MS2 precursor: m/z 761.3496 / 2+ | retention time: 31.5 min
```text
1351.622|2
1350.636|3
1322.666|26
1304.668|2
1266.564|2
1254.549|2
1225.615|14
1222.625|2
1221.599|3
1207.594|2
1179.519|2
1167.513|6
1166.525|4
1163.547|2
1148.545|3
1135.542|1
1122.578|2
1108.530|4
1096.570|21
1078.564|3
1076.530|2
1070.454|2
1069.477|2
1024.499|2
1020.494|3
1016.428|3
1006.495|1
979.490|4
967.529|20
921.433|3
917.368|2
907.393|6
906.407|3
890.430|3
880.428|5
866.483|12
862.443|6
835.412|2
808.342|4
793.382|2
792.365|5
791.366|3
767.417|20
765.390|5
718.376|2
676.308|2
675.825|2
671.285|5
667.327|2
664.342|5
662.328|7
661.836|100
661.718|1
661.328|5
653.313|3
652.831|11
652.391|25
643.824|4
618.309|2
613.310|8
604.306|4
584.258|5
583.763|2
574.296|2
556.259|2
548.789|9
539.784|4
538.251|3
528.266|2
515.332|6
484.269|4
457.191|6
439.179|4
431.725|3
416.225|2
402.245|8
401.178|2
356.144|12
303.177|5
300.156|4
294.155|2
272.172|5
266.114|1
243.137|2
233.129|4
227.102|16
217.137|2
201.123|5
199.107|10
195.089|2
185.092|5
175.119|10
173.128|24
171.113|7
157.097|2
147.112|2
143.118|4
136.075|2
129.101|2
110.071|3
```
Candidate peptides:
#1 GLPSPYN(deam)MSSAPGSR (good, 90%)
PTMs: deamidation on N7 | Theoretical neutral mass: 1520.6929 Da | Cleavages seen: 10 of 14 | Source protein: Desmoplakin (DSP, E1BKT9) | Organism: Bos taurus | Order not shown by the fragments: G1-L2, S10-A11, P12-S14
Peak labels: y1 +R = 175.119 | y4 +PGS = 416.225 | y6 +SA = 574.296 | y7 +S = 661.328 | y8 +M = 792.365 | y9 +N(deam) = 907.393 | y10 +Y = 1070.454 | y11 +P = 1167.513 | y11++ = 584.258 | y12 +S = 1254.549 | y13++ +P = 676.308 | b2 +GL = 171.113 | a2 = 143.118 | imm. Y = 136.075

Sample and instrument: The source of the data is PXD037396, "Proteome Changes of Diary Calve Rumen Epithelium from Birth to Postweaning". Sample source (organism): Bos taurus. The protease here was trypsin. Mass spectrometer Q Exactive HF, fragmentation HCD.